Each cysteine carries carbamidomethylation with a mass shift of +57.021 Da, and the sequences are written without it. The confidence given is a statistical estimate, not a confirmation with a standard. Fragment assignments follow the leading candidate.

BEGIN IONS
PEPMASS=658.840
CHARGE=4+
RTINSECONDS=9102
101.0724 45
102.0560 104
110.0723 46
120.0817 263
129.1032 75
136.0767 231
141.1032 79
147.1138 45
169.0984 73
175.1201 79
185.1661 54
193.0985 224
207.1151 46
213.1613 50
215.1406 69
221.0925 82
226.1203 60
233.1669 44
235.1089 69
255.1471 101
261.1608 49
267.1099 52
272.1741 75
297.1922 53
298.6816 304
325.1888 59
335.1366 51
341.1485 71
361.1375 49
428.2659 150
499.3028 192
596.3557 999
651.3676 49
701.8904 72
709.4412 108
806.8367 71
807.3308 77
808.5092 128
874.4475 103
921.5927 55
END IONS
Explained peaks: y1 +R (175.1201), y2 +P (272.1741), y4 +GV (428.2659), y5 +A (499.3028), y6 +P (596.3557), y6^2 (298.6816), y7 +I (709.4412), y8 +V (808.5092), y9 +I (921.5927), y13^2 (651.3676), y14^2 +T (701.8904), b2 +GY (221.0925), b3 +N (335.1366), y2-NH3 (255.1471), a2 (193.0985), internal PA-CO (141.1032), internal PA (169.0984), internal VI-CO (185.1661), internal VI (213.1613), internal LT (215.1406), internal PAG (226.1203), internal PAGV (325.1888), internal PDQ (341.1485), imm(Q) (101.0724), imm(E) (102.0560), imm(Y) (136.0767)
Ranking: {"GYNPDQIEEALTGSDVIVIPAGVPR with a sodium ion in place of a proton (+21.982 Da); the site is not settled": "fairly confident"}
Source protein: Malate dehydrogenase (MDH1-1, Q5AMP4); Measured neutral mass: 2631.331 Da

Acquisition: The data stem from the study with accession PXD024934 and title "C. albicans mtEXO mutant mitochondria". The sample was obtained from Candida albicans. The sample: material: isolated mitochondria; extract: FASP trypsin digest. Proteolytic enzyme: trypsin. The fragmentation method was HCD, and the measurements were made on LTQ Orbitrap Elite.